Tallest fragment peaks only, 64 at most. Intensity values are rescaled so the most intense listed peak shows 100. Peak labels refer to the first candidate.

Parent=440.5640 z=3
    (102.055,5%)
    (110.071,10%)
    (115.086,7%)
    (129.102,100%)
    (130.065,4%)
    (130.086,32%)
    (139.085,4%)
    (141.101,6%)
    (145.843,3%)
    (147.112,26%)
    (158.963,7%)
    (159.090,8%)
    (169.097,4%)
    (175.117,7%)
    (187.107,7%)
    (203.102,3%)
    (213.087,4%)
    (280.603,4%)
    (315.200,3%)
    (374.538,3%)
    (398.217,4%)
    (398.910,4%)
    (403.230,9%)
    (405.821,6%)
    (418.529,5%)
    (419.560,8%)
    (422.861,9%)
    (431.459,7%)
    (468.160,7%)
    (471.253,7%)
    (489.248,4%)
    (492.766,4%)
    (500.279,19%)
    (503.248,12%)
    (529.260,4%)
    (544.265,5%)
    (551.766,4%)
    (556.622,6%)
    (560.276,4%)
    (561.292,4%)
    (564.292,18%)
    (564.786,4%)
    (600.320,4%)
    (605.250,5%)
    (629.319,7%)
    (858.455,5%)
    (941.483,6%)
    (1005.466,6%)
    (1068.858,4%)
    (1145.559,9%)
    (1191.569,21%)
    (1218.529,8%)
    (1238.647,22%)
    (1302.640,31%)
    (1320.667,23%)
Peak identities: 102.055: immonium E | 129.102: y1-H2O | 130.086: y1-NH3 | 147.112: y1 | 159.090: immonium W | 315.200: y3 | 398.217: b3-CH4SO | 500.279: y6 | 551.766: b10++ | 629.319: y7 | 858.455: y9 | 1005.466: b9 | 1191.569: y11
Call: KWM(ox)KTEGGAPAK - 99%
Modified residues: oxidation on M3
Molecular formula: C58H94N16O17S
Calculated mass: 1318.6704 Da
Cleavages seen: 7 of 11
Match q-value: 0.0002
Source protein: Tensin-1 (TNS1, Q9HBL0)
Position in protein: 1781-1792

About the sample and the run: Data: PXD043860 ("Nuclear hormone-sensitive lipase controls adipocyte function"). Sample species: Homo sapiens. Protease: trypsin. Measured on Q Exactive. These are deconvoluted peaks, so an ion of higher charge, the precursor included, can appear at its 1+ m/z.